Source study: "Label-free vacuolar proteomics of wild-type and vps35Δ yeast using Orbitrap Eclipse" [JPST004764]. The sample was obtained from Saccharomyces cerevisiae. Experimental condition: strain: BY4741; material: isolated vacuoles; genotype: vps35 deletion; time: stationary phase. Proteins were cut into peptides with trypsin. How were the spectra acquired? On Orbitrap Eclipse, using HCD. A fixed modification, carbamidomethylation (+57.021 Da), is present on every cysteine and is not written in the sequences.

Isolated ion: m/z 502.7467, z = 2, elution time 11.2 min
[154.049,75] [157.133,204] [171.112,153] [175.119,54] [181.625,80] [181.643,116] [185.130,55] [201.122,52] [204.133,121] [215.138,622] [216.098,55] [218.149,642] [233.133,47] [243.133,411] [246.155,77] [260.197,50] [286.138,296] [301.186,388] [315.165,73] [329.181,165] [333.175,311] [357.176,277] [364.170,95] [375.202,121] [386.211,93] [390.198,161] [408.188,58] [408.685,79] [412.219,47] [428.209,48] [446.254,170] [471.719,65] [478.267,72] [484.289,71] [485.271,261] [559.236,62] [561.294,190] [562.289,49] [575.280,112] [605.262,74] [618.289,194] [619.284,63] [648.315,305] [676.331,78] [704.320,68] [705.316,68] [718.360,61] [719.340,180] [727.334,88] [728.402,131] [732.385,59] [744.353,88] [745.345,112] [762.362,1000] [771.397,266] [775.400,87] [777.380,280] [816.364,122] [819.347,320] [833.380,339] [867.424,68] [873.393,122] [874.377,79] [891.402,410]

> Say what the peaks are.
* 204.133 = y2+
* 215.138 = a2+
* 243.133 = b2+
* 315.165 = y3-H2O+
* 329.181 = a3+
* 333.175 = y3+
* 357.176 = b3+
* 446.254 = y4+
* 559.236 = b5+
* 648.315 = y6+
* 744.353 = y7-H2O+
* 762.362 = y7+
* 873.393 = y8-H2O+
* 874.377 = y8-NH3+
* 891.402 = y8+

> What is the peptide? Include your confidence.
#1 LENSDLEGK [near certain]
Probable co-eluting peptide: AVNTGMEPGK, 2+, precursor 502.25. Ions: b2+ 171.112, y3+ 301.186, y6+ 618.289, y7+ 719.340, y8+ 833.380